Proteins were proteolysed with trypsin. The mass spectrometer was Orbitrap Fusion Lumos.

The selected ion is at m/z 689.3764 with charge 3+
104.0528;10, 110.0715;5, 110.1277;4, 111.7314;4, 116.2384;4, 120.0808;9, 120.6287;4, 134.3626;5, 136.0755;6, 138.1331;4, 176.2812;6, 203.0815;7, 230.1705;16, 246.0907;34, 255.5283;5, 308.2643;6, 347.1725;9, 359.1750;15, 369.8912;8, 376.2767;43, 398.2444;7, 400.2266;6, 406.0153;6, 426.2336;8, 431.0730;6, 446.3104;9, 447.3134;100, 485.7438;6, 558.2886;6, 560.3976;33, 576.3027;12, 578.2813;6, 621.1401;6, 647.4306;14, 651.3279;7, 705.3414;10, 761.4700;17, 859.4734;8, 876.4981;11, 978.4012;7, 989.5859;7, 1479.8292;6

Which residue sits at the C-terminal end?
Lysine, written K.

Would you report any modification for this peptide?
Yes, the peptide carries a TMT 6/10/11-plex tag on K17.

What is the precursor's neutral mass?
Using (m/z − 1.00728) × 3, the mass is 2065.107 Da.

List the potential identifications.
MNLFQAITSALDNSLAK[TMT6plex]
ID confidence: 99%

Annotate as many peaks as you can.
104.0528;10 imm. M, 110.0715;5 ?, 110.1277;4 ?, 111.7314;4 ?, 116.2384;4 ?, 120.0808;9 imm. F, 120.6287;4 ?, 134.3626;5 ?, 136.0755;6 ?, 138.1331;4 ?, 176.2812;6 ?, 203.0815;7 ?, 230.1705;16 whole tag, 246.0907;34 b2, 255.5283;5 ?, 308.2643;6 ?, 347.1725;9 FQA internal, 359.1750;15 b3, 369.8912;8 ?, 376.2767;43 y1, 398.2444;7 ?, 400.2266;6 ?, 406.0153;6 ?, 426.2336;8 ?, 431.0730;6 ?, 446.3104;9 ?, 447.3134;100 y2, 485.7438;6 ?, 558.2886;6 ?, 560.3976;33 y3, 576.3027;12 ?, 578.2813;6 ?, 621.1401;6 ?, 647.4306;14 y4, 651.3279;7 ?, 705.3414;10 b6, 761.4700;17 y5, 859.4734;8 y6-NH3, 876.4981;11 y6, 978.4012;7 ?, 989.5859;7 y7, 1479.8292;6 ?

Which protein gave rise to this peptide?
3-methyl-2-oxobutanoate dehydrogenase (2-methylpropanoyl-transferring) (BCKDHB, A0ABI7XGS7), residues 107 to 123.